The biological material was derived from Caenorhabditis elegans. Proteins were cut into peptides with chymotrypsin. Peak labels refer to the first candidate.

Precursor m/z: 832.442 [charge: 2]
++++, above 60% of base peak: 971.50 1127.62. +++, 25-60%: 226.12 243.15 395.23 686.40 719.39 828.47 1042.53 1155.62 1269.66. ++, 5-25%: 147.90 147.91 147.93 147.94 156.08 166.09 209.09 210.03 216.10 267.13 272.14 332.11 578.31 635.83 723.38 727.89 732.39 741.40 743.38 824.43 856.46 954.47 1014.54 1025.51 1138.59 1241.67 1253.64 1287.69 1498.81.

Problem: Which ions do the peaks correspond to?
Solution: 166.09 [y1] | 267.13 [y2] | 395.23 [y3] | 272.14 [b2] | 743.38 [b6] | 856.46 [b7] | 971.50 [b8] | 1042.53 [b9] | 1155.62 [b10] | 578.31 [b10++] | 1269.66 [b11] | 1498.81 [b13] | 954.47 [b8-NH3] | 1025.51 [b9-NH3] | 1138.59 [b10-NH3] | 741.40 [b13-NH3++] | 828.47 [a7] | 1014.54 [a9] | 1127.62 [a10] | 216.10 [internal QS] | 243.15 [internal NK]

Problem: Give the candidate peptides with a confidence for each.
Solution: RDKQSQIDAINKTF
Certainty: 99%